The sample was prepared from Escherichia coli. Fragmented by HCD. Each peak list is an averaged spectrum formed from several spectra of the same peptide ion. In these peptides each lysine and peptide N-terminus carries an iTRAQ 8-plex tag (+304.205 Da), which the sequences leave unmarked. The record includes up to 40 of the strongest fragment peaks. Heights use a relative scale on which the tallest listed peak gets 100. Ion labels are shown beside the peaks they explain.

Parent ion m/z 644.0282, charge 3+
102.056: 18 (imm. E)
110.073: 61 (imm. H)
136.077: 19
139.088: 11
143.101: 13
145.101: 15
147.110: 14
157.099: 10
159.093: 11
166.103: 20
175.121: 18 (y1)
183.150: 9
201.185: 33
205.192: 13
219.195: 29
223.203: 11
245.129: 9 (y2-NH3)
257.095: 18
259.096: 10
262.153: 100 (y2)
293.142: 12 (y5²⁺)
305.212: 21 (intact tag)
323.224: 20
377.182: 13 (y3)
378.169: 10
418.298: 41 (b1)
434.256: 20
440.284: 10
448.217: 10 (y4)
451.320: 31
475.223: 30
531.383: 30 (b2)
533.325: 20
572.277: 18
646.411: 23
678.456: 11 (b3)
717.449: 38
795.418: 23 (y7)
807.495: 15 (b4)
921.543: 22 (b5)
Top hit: ILFENLTPLHAN(deam)SR
Probability correct: 99%
Mods: deamidation on N12
Molecular formula: C80[13C]7H140N23[15N]O25
Monoisotopic mass: 1929.0627 Da
Bond coverage: 11 of 13
Protein match: Transcription termination factor Rho (rho, P0AG30)
Organism: Escherichia coli